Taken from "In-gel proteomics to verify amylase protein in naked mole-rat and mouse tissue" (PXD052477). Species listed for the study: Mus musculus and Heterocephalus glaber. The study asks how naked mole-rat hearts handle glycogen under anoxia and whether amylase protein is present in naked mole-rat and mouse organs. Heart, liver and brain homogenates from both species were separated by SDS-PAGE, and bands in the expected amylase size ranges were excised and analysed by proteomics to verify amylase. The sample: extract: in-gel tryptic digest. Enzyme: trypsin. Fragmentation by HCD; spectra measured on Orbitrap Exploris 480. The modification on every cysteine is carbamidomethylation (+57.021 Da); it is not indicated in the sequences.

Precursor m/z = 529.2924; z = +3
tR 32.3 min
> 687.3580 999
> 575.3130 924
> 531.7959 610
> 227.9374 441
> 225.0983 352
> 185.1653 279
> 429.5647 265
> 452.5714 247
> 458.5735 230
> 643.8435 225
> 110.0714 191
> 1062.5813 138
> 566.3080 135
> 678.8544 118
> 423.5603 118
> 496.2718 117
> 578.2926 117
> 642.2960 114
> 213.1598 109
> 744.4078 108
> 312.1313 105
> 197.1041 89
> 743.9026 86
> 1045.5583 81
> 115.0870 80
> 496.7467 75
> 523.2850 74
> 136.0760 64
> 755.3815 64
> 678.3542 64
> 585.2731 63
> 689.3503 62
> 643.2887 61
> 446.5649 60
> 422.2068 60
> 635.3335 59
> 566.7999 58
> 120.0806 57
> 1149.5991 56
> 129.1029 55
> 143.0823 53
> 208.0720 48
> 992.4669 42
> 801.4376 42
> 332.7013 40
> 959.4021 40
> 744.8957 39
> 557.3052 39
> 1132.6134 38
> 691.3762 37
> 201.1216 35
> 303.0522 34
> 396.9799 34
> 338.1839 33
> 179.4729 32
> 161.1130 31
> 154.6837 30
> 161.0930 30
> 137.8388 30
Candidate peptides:
1. VLSHSPFIGYRGPR (90%)
PTMs: none
Chemical formula: C73H112N22O18
Monoisotopic mass: 1584.8525 Da
Backbone bonds with an ion: 5 of 13
From protein: long-chain-fatty-acid--CoA ligase (Slc27a5, G5B3G7)
Position in protein: 499-512
Neutral mass: 1584.855 Da
Stretches of unproven order: P6-R14
Peak labels:
  1062.58 y9
  531.80 y9++
  575.31 y10++
  643.84 y11++
  429.56 y11+++
  687.36 y12++
  458.57 y12+++
  743.90 y13++
  496.27 y13+++
  213.16 b2
  801.44 y7-NH3
  1045.56 y9-NH3
  566.31 y10-H2O++
  566.80 y10-NH3++
  635.33 y11-NH3++
  678.35 y12-H2O++
  678.85 y12-NH3++
  185.17 a2
  523.29 precursor-H2O+++
  197.10 internal-SH-CO
  201.12 internal-LS
  225.10 internal-SH
  312.13 internal-SHS
  338.18 internal-LSH
  110.07 H immonium
  120.08 F immonium
  136.08 Y immonium
  744.41 y13++ isotope